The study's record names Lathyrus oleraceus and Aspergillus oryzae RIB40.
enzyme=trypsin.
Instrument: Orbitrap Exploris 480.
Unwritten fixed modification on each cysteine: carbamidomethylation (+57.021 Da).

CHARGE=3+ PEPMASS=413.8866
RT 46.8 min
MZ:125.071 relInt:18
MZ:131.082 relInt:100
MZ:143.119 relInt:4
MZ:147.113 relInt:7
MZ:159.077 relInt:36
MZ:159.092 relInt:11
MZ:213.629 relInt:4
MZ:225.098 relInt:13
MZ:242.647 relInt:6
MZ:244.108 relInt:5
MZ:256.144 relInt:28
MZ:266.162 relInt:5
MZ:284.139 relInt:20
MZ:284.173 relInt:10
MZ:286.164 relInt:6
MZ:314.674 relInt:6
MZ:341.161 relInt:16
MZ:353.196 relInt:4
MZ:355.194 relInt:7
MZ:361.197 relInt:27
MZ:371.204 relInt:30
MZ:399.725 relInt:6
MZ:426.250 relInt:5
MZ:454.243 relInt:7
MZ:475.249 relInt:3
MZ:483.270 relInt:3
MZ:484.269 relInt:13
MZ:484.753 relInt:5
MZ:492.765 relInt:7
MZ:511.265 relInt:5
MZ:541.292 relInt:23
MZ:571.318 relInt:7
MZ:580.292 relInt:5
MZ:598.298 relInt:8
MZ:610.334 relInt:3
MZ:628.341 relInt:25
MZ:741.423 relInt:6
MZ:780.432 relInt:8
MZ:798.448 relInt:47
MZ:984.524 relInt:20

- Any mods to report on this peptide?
  No, there is none to report.

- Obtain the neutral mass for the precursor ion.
  1238.638 Da; that is (m/z − 1.00728) times 3.

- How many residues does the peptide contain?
  The peptide is 12 residues long.

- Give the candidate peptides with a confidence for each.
  * SAPWGLGSISHK | 0.99

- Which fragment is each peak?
  147.113 y1+, 284.173 y2+, 371.204 y3+, 242.647 y4++, 571.318 y5+, 286.164 y5++, 628.341 y6+, 314.674 y6++, 741.423 y7+, 798.448 y8+, 399.725 y8++, 984.524 y9+, 492.765 y9++, 541.292 y10++, 361.197 y10+++, 159.077 b2+, 266.162 y2-H2O+, 353.196 y3-H2O+, 610.334 y6-H2O+, 780.432 y8-H2O+, 131.082 a2+, 225.098 SH internal, 244.108 WG internal, 256.144 PW-CO internal, 284.139 PW internal, 341.161 PWG internal, 454.243 PWGL internal, 511.265 PWGLG internal, 598.298 PWGLGS internal, 159.092 imm W